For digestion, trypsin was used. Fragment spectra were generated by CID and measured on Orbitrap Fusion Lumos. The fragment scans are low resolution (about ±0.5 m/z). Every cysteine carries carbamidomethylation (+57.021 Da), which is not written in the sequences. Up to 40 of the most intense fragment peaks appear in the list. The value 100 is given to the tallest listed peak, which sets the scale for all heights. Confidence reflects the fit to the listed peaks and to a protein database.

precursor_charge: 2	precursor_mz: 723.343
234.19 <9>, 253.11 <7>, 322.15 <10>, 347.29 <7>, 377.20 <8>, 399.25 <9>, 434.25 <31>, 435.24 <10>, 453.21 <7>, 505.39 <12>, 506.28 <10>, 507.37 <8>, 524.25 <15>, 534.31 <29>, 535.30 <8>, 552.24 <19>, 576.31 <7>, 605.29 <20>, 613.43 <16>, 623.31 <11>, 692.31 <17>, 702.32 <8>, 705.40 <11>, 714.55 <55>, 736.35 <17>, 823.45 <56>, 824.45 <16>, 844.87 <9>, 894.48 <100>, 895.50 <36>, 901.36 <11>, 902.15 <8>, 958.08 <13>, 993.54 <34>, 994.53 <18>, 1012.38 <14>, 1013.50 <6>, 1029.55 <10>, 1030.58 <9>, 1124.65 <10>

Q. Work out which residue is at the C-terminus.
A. That is lysine (K).

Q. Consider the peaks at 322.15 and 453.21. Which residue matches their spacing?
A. They sit 131.06 apart, and that matches methionine (M) (residue mass 131.04).

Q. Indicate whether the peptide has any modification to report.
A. No reportable modification.

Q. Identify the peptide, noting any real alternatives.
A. YGTMVASCAASLSK - 0.99

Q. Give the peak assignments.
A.
| m/z | ion |
|---|---|
| 234.19 | y2 |
| 347.29 | y3 |
| 434.25 | y4 |
| 505.39 | y5 |
| 576.31 | y6 |
| 736.35 | y7 |
| 823.45 | y8 |
| 894.48 | y9 |
| 993.54 | y10 |
| 1124.65 | y11 |
| 613.43 | y12^2 |
| 322.15 | b3 |
| 453.21 | b4 |
| 552.24 | b5 |
| 623.31 | b6 |
| 1012.38 | b10 |
| 534.31 | b5-H2O |
| 605.29 | b6-H2O |
| 692.31 | b7-H2O |
| 524.25 | a5 |
| 714.55 | precursor-H2O^2 |
| 535.30 | b5-H2O isotope |
| 824.45 | y8 isotope |
| 895.50 | y9 isotope |
| 994.53 | y10 isotope |
| 1013.50 | b10 isotope |